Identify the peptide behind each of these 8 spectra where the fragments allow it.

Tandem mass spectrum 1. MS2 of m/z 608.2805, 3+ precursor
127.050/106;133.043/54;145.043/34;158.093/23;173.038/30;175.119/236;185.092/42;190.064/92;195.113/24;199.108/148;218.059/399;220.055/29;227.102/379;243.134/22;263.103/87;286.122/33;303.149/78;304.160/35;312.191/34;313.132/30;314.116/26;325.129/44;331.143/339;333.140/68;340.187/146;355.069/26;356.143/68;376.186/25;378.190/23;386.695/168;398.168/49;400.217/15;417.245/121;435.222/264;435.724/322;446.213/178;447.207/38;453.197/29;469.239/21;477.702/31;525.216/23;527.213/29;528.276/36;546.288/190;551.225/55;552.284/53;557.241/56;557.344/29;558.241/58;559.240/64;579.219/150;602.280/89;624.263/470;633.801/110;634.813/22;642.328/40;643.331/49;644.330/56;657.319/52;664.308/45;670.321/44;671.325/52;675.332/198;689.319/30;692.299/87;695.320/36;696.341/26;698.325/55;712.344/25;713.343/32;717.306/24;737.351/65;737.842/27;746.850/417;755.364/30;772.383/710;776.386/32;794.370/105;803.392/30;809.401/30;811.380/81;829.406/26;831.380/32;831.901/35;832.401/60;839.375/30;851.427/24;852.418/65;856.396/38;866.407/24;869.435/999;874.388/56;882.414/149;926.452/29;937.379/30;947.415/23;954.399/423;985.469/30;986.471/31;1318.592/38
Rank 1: C[+57.0215]GLPEIFDPPEELER with a sodium ion in place of a proton (+21.982 Da) (unlocalised)
ID confidence: 0.90
Other contenders: -
Ions assigned: y1 = 175.119, y2 = 304.160, y3 = 417.245, y4 = 546.288, y5 = 675.332, y6 = 772.383, y6 2+ = 386.695, y7 = 869.435, y7 2+ = 435.222, y11 2+ = 698.325, y12 2+ = 746.850, y13 2+ = 803.392, y14 2+ = 831.901, b2 = 218.059, b3 = 331.143, b5 = 579.219, b6 = 692.299, b7 = 839.375, b8 = 954.399, y1-NH3 = 158.093, y3-NH3 = 400.217, y4-H2O = 528.276, y5-H2O = 657.319, y7-H2O = 851.427, y11-H2O 2+ = 689.319, y12-H2O 2+ = 737.842, b3-H2O = 313.132, a1 = 133.043, a2 = 190.064, a3 = 303.149, a5 = 551.225, a6 = 664.308, a7 = 811.380, p-H2O 3+ = 602.280, int(PP) = 195.113, int(PE-CO) = 199.108, int(PE) = 227.102, int(EL) = 243.134, int(FD) = 263.103, int(PEE) = 356.143, int(IFD) = 376.186, int(PPEE) = 453.197, int(E[+21.9819]IFD) = 527.213, int(PE[+21.9819]IFD) = 624.263, int(PPEELE) = 695.320, y14 2+ 13C = 832.401

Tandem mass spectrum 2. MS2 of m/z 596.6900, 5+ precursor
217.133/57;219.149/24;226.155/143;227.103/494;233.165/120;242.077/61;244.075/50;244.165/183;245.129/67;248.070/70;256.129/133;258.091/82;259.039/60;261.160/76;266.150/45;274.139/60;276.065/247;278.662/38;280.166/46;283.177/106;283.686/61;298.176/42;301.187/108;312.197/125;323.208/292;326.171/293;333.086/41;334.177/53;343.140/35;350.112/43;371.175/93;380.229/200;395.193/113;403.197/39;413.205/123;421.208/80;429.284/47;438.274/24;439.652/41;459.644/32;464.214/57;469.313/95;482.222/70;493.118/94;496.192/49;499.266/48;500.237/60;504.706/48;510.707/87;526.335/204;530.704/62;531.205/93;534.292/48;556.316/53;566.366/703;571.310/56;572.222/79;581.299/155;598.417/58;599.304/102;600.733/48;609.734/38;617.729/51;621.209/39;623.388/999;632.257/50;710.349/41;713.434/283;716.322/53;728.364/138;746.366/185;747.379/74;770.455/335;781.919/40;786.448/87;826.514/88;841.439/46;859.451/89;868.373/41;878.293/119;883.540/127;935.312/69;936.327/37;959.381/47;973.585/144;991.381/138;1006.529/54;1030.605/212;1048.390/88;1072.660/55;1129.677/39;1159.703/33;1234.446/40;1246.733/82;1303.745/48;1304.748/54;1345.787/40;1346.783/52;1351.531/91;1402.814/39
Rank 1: DC[+57.0215]GC[+57.0215]KPC[+57.0215]IC[+57.0215]TVPEVSSVFIFPPK[+57.0215]PK
ID confidence: 0.70
Other contenders: -
Ions assigned: y2 = 244.165, y3 = 429.284, y4 = 526.335, y5 = 623.388, y5 2+ = 312.197, y6 = 770.455, y7 = 883.540, y8 = 1030.605, y9 = 1129.677, y11 = 1303.745, y12 = 1402.814, b2 = 276.065, b3 = 333.086, b4 = 493.118, b5 = 621.209, b7 = 878.293, b7 2+ = 439.652, b8 = 991.381, b8 2+ = 496.192, b11 = 1351.531, y2-H2O = 226.155, b10-H2O = 1234.446, b10-H2O 2+ = 617.729, a2 = 248.070, int(VSS-H2O) = 256.129, int(VSS) = 274.139, int(TVP-H2O) = 280.166, int(TVP) = 298.176, int(VPE) = 326.171, int(SVF) = 334.177, int(PC[+57.0215]I) = 371.175, int(PPK[+57.0215]) = 380.229, int(PEVS) = 413.205, int(SSVF) = 421.208, int(KPC[+57.0215]I) = 499.266, int(PEVSS) = 500.237, int(PC[+57.0215]IC[+57.0215]) = 531.205, int(PEVSSV) = 599.304, int(PC[+57.0215]IC[+57.0215]T) = 632.257, y11 13C = 1304.748

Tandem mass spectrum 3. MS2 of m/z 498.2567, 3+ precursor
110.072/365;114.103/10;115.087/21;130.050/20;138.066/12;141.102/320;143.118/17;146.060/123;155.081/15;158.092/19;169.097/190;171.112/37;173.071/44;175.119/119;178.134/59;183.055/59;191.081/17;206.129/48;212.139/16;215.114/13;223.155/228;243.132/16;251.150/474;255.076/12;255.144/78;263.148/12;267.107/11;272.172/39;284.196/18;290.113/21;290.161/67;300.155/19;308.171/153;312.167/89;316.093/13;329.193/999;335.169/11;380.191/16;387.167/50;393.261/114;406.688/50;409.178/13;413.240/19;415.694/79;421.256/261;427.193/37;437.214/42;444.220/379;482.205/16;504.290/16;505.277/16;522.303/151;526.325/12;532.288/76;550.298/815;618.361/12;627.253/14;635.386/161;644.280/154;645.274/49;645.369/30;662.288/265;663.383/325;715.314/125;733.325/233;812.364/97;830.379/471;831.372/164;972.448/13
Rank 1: HLGLEIPAW[+31.9898]DGPR
ID confidence: 0.90
Other contenders: -
Molecular formula: C67H101N19O20
Monoisotopic mass: 1491.7470 Da
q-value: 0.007
Ions assigned: y1 = 175.119, y2 = 272.172, y3 = 329.193, y4 = 444.220, y5 = 662.288, y6 = 733.325, y7 = 830.379, y7 2+ = 415.694, b2 = 251.150, b3 = 308.171, b4 = 421.256, b5 = 550.298, b6 = 663.383, y1-NH3 = 158.092, y2-NH3 = 255.144, y3-NH3 = 312.167, y4-NH3 = 427.193, y5-H2O = 644.280, y6-H2O = 715.314, y7-H2O = 812.364, y7-H2O 2+ = 406.688, b3-H2O = 290.161, b5-H2O = 532.288, b6-H2O = 645.369, a2 = 223.155, a4 = 393.261, a5 = 522.303, a6 = 635.386, int(PA-CO) = 141.102, int(LG-CO) = 143.118, int(GP) = 155.081, int(PA) = 169.097, int(LG) = 171.112, int(LE) = 243.132, int(LGL) = 284.196, int(AW[+31.9898]) = 290.113, int(GLE) = 300.155, int(PAW[+31.9898]) = 387.167, int(LGLE) = 413.240, immonium H = 110.072

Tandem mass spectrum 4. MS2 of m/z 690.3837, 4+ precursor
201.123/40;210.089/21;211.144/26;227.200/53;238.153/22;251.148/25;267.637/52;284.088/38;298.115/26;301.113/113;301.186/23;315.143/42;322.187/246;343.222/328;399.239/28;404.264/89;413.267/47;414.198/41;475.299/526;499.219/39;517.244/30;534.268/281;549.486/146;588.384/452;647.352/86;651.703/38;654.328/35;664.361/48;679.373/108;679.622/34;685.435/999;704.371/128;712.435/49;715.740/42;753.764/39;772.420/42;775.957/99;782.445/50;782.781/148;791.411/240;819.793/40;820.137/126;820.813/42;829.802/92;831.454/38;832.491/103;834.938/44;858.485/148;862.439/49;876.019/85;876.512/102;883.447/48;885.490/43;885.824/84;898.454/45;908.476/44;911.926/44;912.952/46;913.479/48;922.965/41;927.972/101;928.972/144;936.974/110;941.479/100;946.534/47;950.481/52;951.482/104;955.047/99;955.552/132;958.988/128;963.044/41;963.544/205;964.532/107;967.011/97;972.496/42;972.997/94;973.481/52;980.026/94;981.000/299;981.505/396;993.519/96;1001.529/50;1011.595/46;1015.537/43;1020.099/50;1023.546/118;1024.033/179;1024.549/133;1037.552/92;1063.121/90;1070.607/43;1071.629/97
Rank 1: not identified

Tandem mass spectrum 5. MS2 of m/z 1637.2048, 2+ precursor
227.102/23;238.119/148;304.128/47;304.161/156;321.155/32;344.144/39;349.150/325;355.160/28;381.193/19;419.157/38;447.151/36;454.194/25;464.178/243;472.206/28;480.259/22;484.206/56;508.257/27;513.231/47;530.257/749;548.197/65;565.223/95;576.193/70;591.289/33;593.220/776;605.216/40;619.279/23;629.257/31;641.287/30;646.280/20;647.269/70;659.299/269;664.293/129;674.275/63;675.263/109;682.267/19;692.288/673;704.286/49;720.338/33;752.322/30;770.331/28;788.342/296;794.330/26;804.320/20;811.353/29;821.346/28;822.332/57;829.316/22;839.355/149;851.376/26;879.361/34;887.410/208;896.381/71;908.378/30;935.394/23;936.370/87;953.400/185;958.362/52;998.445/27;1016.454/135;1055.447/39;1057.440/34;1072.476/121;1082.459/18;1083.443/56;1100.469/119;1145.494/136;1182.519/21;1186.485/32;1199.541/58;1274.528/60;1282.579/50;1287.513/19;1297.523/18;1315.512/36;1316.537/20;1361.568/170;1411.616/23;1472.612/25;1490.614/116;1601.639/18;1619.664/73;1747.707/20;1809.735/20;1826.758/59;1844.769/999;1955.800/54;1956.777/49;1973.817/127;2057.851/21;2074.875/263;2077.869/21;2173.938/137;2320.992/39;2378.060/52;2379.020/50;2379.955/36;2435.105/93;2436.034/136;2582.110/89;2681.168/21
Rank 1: [+57.0215]-YQDEVFGGFVTEPQEESEEEVEEPEER
ID confidence: 0.40
Other contenders: -
Ions assigned: y2 = 304.161, y4 = 530.257, y5 = 659.299, y6 = 788.342, y7 = 887.410, y8 = 1016.454, y9 = 1145.494, y10 = 1274.528, y11 = 1361.568, y12 = 1490.614, y13 = 1619.664, y14 = 1747.707, y15 = 1844.769, y16 = 1973.817, y17 = 2074.875, y18 = 2173.938, y19 = 2320.992, y22 = 2582.110, y23 = 2681.168, b2 = 349.150, b3 = 464.178, b4 = 593.220, b5 = 692.288, b6 = 839.355, b7 = 896.381, b8 = 953.400, b9 = 1100.469, b10 = 1199.541, y4-NH3 = 513.231, y5-H2O = 641.287, y6-H2O = 770.331, y8-H2O = 998.445, y12-H2O = 1472.612, y13-H2O = 1601.639, y15-H2O = 1826.758, y16-H2O = 1955.800, y16-NH3 = 1956.777, b3-NH3 = 447.151, b4-NH3 = 576.193, b5-H2O = 674.275, b5-NH3 = 675.263, b6-H2O = 821.346, b6-NH3 = 822.332, b8-H2O = 935.394, b8-NH3 = 936.370, b9-H2O = 1082.459, b9-NH3 = 1083.443, b10-NH3 = 1182.519, b11-H2O = 1282.579, b12-H2O = 1411.616, a2 = 321.155, a4 = 565.223, a5 = 664.293, a9 = 1072.476, int(EP) = 227.102, int(DEV) = 344.144, int(EPQ) = 355.160, int(QDEV) = 472.206, int(EPQE) = 484.206

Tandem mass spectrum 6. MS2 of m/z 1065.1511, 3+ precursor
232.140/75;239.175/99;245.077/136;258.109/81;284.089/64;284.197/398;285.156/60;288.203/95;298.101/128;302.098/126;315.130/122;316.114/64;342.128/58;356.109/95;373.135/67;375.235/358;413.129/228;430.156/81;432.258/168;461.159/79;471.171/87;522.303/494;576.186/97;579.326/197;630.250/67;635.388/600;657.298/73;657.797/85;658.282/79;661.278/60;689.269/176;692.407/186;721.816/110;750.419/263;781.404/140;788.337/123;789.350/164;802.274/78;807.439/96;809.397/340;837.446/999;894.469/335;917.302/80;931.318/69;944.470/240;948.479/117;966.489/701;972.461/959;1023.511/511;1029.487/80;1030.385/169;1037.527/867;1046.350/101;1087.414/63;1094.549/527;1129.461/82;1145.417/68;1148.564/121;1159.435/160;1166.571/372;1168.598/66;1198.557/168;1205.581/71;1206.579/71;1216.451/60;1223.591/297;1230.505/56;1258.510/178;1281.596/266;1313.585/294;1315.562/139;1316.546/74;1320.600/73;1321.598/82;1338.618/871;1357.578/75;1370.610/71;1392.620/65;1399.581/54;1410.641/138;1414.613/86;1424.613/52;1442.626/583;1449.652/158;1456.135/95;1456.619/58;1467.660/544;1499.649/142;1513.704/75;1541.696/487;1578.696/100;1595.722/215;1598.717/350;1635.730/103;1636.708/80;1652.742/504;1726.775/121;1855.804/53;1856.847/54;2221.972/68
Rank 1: ALVLDC[+57.0215]HYPEDEVGQED[+57.0215]EAESDIFSIR
ID confidence: 0.35
Other contenders: ALVLDC[+57.0215]HYPEDEVGQEDE[+57.0215]AESDIFSIR, probability 0.25
Ions assigned, assuming the first: y2 = 288.203, y3 = 375.235, y4 = 522.303, y5 = 635.388, y6 = 750.419, y7 = 837.446, y8 = 966.489, y9 = 1037.527, y10 = 1166.571, y11 = 1338.618, y12 = 1467.660, y13 = 1595.722, y14 = 1652.742, y19 = 2221.972, b3 = 284.197, b7 = 809.397, b8 = 972.461, b10 = 1198.557, b11 = 1313.585, b11 2+ = 657.298, b12 = 1442.626, b12 2+ = 721.816, b13 = 1541.696, b14 = 1598.717, b15 = 1726.775, b16 = 1855.804, y8-H2O = 948.479, y10-H2O = 1148.564, y11-H2O = 1320.600, y11-NH3 = 1321.598, y12-H2O = 1449.652, y13-NH3 = 1578.696, b12-H2O = 1424.613, a7 = 781.404, a8 = 944.470, a13 = 1513.704, int(ED) = 245.077, int(QE) = 258.109, int(ED[+57.0215]-H2O) = 284.089, int(VGQ) = 285.156, int(ED[+57.0215]) = 302.098, int(GQE) = 315.130, int(PED) = 342.128, int(D[+57.0215]EA) = 373.135, int(QED[+57.0215]) = 430.156, int(C[+57.0215]HY) = 461.159, int(PEDE) = 471.171, int(DC[+57.0215]HY) = 576.186, b11 2+ 13C = 657.797

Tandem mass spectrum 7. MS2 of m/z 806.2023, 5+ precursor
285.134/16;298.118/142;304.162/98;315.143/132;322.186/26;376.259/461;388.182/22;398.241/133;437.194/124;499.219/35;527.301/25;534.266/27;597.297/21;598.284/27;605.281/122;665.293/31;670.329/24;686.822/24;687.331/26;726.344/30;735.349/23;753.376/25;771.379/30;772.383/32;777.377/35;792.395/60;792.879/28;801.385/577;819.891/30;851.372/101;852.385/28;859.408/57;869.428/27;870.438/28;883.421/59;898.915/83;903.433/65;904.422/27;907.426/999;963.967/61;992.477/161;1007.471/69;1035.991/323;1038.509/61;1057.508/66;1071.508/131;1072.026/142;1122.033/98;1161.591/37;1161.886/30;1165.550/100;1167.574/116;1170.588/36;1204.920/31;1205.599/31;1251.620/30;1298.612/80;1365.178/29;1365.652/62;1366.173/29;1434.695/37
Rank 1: LVWQSS[+27.9949]SVVFHTGAGISTASGIPDFRGPHGVWTMEER
ID confidence: 0.10
Other contenders: LVWQSSS[+27.9949]VVFHTGAGISTASGIPDFRGPHGVWTMEER, probability 0.10; [+27.9949]-LVWQSSSVVFHTGAGISTASGIPDFRGPHGVWTMEER, probability 0.10; LVWQS[+27.9949]SSVVFHTGAGISTASGIPDFRGPHGVWTMEER, probability 0.05
Ions assigned, assuming the first: y2 = 304.162, y5 = 665.293, y6 = 851.372, y8 = 1007.471, y11 = 1298.612, y13 2+ = 801.385, y15 2+ = 907.426, y15 3+ = 605.281, y16 2+ = 963.967, y17 2+ = 992.477, y18 2+ = 1035.991, y19 2+ = 1071.508, y20 2+ = 1122.033, y21 2+ = 1165.550, y21 3+ = 777.377, y33 3+ = 1167.574, b4 = 527.301, b10 = 1161.591, b26 2+ = 1365.178, y15-NH3 2+ = 898.915, b5-NH3 = 597.297, int(FH) = 285.134, int(WQ) = 315.143, int(PDFRGP) = 670.329

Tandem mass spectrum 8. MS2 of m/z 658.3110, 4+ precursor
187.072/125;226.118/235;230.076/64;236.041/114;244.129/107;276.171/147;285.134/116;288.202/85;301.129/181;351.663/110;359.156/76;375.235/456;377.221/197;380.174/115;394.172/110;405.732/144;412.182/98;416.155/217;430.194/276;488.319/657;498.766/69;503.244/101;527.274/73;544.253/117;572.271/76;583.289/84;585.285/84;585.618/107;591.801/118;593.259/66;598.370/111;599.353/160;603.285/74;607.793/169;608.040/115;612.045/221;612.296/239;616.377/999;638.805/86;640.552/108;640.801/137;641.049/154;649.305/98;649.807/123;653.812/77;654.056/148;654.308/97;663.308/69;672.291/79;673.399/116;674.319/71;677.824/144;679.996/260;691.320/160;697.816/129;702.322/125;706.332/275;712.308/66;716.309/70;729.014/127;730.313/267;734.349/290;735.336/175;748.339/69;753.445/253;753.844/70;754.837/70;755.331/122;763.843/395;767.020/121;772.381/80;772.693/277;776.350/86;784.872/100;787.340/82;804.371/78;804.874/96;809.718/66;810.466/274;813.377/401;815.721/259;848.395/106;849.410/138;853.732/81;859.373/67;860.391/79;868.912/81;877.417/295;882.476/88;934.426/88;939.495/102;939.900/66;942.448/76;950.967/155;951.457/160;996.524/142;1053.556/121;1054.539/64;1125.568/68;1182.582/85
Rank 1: ADKDYHFKVDNDENEH[+57.0215]QLSLR
ID confidence: 0.30
Other contenders: ADKDYHFKVDNDE[+57.0215]NEHQLSLR, probability 0.25; ADKDYHFKVDNDENE[+57.0215]HQLSLR, probability 0.05; ADKDYHFKVDND[+57.0215]ENEHQLSLR, probability 0.05
Ions assigned, assuming the first: y2 = 288.202, y3 = 375.235, y4 = 488.319, y5 = 616.377, y6 = 810.466, y6 2+ = 405.732, y7 = 939.495, y8 = 1053.556, y8 2+ = 527.274, y9 = 1182.582, y9 2+ = 591.801, y10 2+ = 649.305, y11 2+ = 706.332, y12 2+ = 763.843, y13 2+ = 813.377, y14 2+ = 877.417, y14 3+ = 585.285, y15 2+ = 950.967, y16 3+ = 679.996, y17 3+ = 734.349, y18 3+ = 772.693, y20 3+ = 853.732, y20 4+ = 640.552, b2 = 187.072, b4 = 430.194, b5 = 593.259, b6 = 730.313, b8 2+ = 503.244, b16 3+ = 672.291, y5-H2O = 598.370, y5-NH3 = 599.353, y9-NH3 2+ = 583.289, y10-NH3 2+ = 640.801, y11-NH3 2+ = 697.816, y12-H2O 2+ = 754.837, y12-NH3 2+ = 755.331, y13-H2O 2+ = 804.371, y13-NH3 2+ = 804.874, y14-NH3 2+ = 868.912, y15-NH3 2+ = 942.448, b4-H2O = 412.182, b6-H2O = 712.308, b7-H2O = 859.373, b12-NH3 2+ = 716.309, a6 = 702.322, p-H2O 4+ = 653.812, p-NH3 4+ = 654.056, int(DN) = 230.076, int(DK) = 244.129, int(FK) = 276.171, int(HF) = 285.134, int(YH) = 301.129, int(DKD) = 359.156, int(DYH) = 416.155, int(KDYH) = 544.253, y14 3+ 13C = 585.618, y10 2+ 13C = 649.807, p-NH3 4+ 13C = 654.308

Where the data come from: Sample from Homo sapiens. Sample conditions: strain: HEK293T; material: cells; treatment: paclitaxel (mitotic arrest); time: mitosis; medium: DMEM with 10% fetal bovine serum; extract: anti-FLAG immunoprecipitation, in-gel digest. Enzyme: trypsin. Instrument used: Q Exactive HF. Fragmentation used: HCD.